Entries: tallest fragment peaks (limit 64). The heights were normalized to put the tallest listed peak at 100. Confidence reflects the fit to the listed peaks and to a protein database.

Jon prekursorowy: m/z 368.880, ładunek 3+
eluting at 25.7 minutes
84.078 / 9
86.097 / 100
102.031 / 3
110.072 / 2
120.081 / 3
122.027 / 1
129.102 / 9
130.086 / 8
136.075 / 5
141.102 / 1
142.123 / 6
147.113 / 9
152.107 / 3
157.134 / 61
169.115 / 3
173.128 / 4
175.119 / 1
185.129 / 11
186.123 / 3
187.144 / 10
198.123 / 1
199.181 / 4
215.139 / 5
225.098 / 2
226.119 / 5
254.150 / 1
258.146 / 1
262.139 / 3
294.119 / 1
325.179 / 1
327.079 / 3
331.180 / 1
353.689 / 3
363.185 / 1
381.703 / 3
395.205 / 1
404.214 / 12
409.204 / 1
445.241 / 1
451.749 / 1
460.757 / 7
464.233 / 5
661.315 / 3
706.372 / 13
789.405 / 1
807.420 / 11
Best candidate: AILTGK(cam)TTDK
Match probability: 90%
Mods: carbamidomethylation on K6
Share of listed intensity explained: 79%
Cleavages seen: 8 of 9
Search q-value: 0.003
Protein's organism: Homo sapiens
Precursor neutral mass: 1103.618 Da
Residues the ladder does not order: A1-I2
Matched peaks:
86.10 imm L/I
129.10 y1-H2O
130.09 y1-NH3
147.11 y1
157.13 a2
185.13 b2
187.14 internal-LT-CO
215.14 internal-LT
262.14 y2
325.18 y5++
353.69 y6++
363.19 y3
395.21 y7-H2O++
404.21 y7++
445.24 internal-TGK(cam)T
451.75 y8-H2O++
460.76 y8++
464.23 y4
706.37 y6
789.41 y7-H2O
807.42 y7

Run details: The material is from Homo sapiens. The study examines how the aryl hydrocarbon receptor acts as substrate receptor of the CUL4B E3 ubiquitin ligase to target PPARgamma for degradation. Gel bands of PPARgamma from HEK293T cells were analysed by LC-MS/MS to map its ubiquitination sites. Sample details: strain: HEK293T. The sample was digested using trypsin. Acquired on Q Exactive.